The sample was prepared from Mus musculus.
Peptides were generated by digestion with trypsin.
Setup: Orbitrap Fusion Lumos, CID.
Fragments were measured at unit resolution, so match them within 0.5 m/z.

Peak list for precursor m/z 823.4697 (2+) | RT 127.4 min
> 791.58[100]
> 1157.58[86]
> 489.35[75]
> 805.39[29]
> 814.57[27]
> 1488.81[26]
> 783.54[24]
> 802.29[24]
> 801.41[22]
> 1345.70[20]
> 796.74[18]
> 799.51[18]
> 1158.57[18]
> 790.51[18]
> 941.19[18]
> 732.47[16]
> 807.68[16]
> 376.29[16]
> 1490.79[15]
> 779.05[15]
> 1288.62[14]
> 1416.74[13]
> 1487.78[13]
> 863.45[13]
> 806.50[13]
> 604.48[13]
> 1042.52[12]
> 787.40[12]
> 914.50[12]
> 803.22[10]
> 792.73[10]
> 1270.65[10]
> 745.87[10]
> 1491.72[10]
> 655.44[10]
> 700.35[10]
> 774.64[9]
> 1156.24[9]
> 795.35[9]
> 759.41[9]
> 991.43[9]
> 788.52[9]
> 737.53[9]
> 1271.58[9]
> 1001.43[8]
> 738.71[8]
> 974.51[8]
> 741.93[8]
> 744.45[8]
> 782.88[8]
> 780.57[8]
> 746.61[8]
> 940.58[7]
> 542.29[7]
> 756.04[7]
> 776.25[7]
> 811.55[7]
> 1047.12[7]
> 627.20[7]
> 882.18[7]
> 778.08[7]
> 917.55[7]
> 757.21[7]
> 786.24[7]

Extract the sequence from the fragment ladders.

The precursor ion at m/z 823.4697 carries charge 2+, so its neutral mass is 1644.925 Da.

y ions read from the C-terminal end; the starting point is water plus a proton (19.018):
y1 376.29: +357.27 = K(+229.16)
y2 489.35: +113.06 = L/I
y3 604.48: +115.13 = D
y4 732.47: +127.99 = Q
y5 863.45: +130.98 = M
y6 991.43: +127.98 = Q
y? 1288.62: +297.19 = a gap, perhaps C(+57.02) + H
y? 1345.70: +57.08 = G
Spacing between the final y ion and MH+: 300.23 = A with the terminal +229.16

b ladder, read from the N-terminal end, beginning with a proton (1.007):
b? 542.29: +541.28 = a gap consistent with R + R, after taking off the terminal +229.16
b? 655.44: +113.15 = L/I
b? 783.54: +128.10 = Q
b? 914.50: +130.96 = M
b? 1042.52: +128.02 = Q
b? 1157.58: +115.06 = D
b? 1270.65: +113.07 = L/I
Subtract the last b ion from the whole peptide (MH+, less water): 357.27 = K(+229.16)

b 542.29 plus y 1288.62 differs from the neutral mass plus two protons by 183.97 = a gap, perhaps A + L/I, or P + S

That gives (tmt)-AG(183.97 Da)LQMQDLK(tmt); these steps do not settle the rest. I and L are not distinguished.

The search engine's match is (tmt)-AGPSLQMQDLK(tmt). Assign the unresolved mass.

- PS: calculated 184.085, observed 183.97
Whole peptide: calculated 1644.927 Da, measured 1644.925.

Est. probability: 99%
Matched peaks: b9 at 1157.58, y2 at 489.35, prec-H2O²⁺ at 814.57, b6 at 783.54, y10 at 1345.70, b9 M+1 at 1158.57, y4 at 732.47, y1 at 376.29, y9 at 1288.62, y5 at 863.45, y3 at 604.48, b8 at 1042.52, b7 at 914.50, b10 at 1270.65, b5 at 655.44, y6 at 991.43, b10 M+1 at 1271.58, y6-NH3 at 974.51, b4 at 542.29